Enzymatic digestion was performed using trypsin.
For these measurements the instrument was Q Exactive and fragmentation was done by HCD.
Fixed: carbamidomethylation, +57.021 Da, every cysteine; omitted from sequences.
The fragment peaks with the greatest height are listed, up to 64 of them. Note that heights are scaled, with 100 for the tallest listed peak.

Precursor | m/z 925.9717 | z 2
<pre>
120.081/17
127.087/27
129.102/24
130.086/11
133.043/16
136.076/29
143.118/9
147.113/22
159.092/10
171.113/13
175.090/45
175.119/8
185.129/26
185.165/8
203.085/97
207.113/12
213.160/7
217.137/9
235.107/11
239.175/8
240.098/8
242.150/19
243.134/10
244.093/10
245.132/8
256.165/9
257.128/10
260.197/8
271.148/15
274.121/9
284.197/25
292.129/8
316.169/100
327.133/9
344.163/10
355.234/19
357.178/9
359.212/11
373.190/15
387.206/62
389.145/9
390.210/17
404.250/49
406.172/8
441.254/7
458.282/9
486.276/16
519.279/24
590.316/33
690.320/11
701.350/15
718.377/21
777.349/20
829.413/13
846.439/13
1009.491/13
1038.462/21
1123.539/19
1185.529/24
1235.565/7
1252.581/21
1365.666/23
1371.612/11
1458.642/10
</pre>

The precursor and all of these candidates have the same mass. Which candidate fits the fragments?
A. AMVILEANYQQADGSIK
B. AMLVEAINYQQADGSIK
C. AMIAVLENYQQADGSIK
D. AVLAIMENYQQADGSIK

Which one? C, AMIAVLENYQQADGSIK. b and y ions matched in the spectrum: 10 for A, 11 for B, 15 for C and 13 for D.

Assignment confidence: confident
Peak labels: y1-H2O (129.102) | y1-NH3 (130.086) | immonium Y (136.076) | int AV-CO (143.118) | y1 (147.113) | int AV (171.113) | a2 (175.090) | int IA (185.129) | int VL-CO (185.165) | b2 (203.085) | int VL (213.160) | int MI-CO (217.137) | int LE (243.134) | int EN (244.093) | int MI (245.132) | y2 (260.197) | int IAV (284.197) | int YQ (292.129) | b3 (316.169) | int LEN (357.178) | a4 (359.212) | b4 (387.206) | y4 (404.250) | int NYQ (406.172) | a5 (458.282) | b5 (486.276) | y5 (519.279) | y6 (590.316) | y7-NH3 (701.350) | y7 (718.377) | y8-NH3 (829.413) | y8 (846.439) | y9 (1009.491) | y10 (1123.539) | y11-NH3 (1235.565) | y11 (1252.581) | y12 (1365.666)